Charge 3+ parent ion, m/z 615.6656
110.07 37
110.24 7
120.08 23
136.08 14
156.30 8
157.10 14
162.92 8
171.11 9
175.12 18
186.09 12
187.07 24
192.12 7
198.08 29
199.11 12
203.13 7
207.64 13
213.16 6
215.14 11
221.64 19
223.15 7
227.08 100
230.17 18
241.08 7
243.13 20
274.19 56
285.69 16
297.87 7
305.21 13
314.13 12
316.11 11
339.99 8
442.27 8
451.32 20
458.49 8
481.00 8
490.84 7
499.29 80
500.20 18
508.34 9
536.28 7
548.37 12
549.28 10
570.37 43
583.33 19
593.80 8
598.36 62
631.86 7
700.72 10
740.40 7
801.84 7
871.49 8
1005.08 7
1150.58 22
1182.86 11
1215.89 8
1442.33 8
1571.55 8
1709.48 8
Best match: [+304.2071]-HGVPTDADLVFDVR
Reliability: 99%
Elemental formula: C76[13C]7H130N20[15N]2O25
Error: -0.2 ppm
Matched intensity: 44%
Backbone bonds with an ion: 8 of 13
Observed mass: 1843.975 Da
Order not fixed by the main ion series: T5-D8, L9-V10, F11-D12
Ion assignments: 175.12 = y1, 274.19 = y2, 536.28 = y4, 1150.58 = y10, 442.27 = b1, 221.64 = b1^2, 499.29 = b2, 598.36 = b3, 549.28 = b8^2, 570.37 = a3, 314.13 = internal PTD, 500.20 = internal PTDAD, 110.07 = imm H, 120.08 = imm F, 305.21 = whole tag

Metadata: Cleavage enzyme: trypsin. Instrument of acquisition: Orbitrap Exploris 480. Peaks come from MaxQuant's processed lists, in which most multiply charged fragments are given as 1+.